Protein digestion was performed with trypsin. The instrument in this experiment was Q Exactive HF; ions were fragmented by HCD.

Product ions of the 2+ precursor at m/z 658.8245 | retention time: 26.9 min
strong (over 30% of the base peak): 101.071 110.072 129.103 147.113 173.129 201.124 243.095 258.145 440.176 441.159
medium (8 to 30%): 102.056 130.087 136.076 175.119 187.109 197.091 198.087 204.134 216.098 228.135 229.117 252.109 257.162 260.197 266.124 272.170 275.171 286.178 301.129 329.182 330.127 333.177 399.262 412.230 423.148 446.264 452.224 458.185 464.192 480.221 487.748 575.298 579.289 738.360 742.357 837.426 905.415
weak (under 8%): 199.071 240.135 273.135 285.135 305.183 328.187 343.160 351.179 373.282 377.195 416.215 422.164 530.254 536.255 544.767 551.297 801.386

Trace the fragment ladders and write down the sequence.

The precursor sits at m/z 658.8245 with charge 2+, so the neutral mass is 1315.634 Da.

The y series goes from the C-terminus, and its starting value is water plus a proton (19.018):
y1 147.113: +128.095 = K
y2 275.171: +128.058 = Q
y3 412.230: +137.059 = H
y4 575.298: +163.068 = Y
y5 738.360: +163.062 = Y
y6 837.426: +99.066 = V
Last y ion to MH+: 479.22 = a stretch of undetermined residues

Here is the b series, read from the N-terminus and starting from a proton (1.007):
b2 229.117: +228.110 = a gap consistent with D + L/I, or E + V, or M + P
b3 343.160: +114.043 = N
b4 480.221: +137.061 = H
b5 579.289: +99.068 = V
b6 742.357: +163.068 = Y
b7 905.415: +163.058 = Y
MH+ less water exceeds the last b ion by 393.22, corresponding to a stretch of undetermined residues

These singly charged ions give only part of the sequence: <gap 228.110>NHVYYHQK.

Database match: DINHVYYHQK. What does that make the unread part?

DI weighs 228.111, for the gap of 228.110.
The whole peptide comes to 1315.631 Da, against 1315.634 measured.

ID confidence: near certain, 99%
Fragment annotation: y1 (147.11), y2 (275.17), y3 (412.23), y4 (575.30), y5 (738.36), y6 (837.43), y7++ (487.75), y8++ (544.77), b2 (229.12), b3 (343.16), b4 (480.22), b5 (579.29), b6 (742.36), b7 (905.42), y1-H2O (129.10), y1-NH3 (130.09), y2-H2O (257.16), y2-NH3 (258.15), y8-NH3++ (536.26), a2 (201.12), a4 (452.22), a5 (551.30), int NHV (351.18), int YYH (464.19), imm. Q (101.07), imm. H (110.07), imm. Y (136.08)